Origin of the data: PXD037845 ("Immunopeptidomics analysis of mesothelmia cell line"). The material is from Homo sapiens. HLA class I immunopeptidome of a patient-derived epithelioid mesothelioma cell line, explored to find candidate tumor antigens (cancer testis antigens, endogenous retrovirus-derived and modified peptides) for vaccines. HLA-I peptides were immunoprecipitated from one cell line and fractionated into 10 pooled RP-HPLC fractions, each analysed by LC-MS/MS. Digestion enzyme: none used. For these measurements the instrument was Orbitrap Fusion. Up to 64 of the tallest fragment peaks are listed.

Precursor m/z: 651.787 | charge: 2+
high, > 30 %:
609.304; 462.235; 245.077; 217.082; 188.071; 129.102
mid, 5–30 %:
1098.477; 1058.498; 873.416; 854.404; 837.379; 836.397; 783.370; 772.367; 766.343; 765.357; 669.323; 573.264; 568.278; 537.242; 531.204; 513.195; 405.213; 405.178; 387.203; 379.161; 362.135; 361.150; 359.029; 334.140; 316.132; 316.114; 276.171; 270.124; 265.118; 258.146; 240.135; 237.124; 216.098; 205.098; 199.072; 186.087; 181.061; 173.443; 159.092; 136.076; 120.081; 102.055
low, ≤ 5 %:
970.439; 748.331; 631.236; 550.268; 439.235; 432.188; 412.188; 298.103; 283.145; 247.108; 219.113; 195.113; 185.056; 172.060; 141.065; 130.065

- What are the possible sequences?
  DEANTYFKEW
Estimated probability: 0.99

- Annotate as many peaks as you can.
  102.055 → E immonium
120.081 → F immonium
136.076 → Y immonium
159.092 → W immonium
186.087 → int AN
205.098 → y1+
216.098 → int NT
217.082 → a2+
237.124 → int TY-CO
240.135 → int KE-H2O
245.077 → b2+
247.108 → int TY-H2O
258.146 → int KE
265.118 → int TY
276.171 → int FK
298.103 → b3-H2O+
316.114 → b3+
316.132 → y2-H2O+
334.140 → y2+
361.150 → int NTY-H2O
379.161 → int NTY
387.203 → int FKE-H2O
405.213 → int FKE
412.188 → int TYF
439.235 → int YFK
462.235 → y3+
513.195 → b5-H2O+
531.204 → b5+
568.278 → int YFKE
609.304 → y4+
772.367 → y5+
873.416 → y6+
970.439 → y7-NH3+
1058.498 → y8+
1098.477 → b9+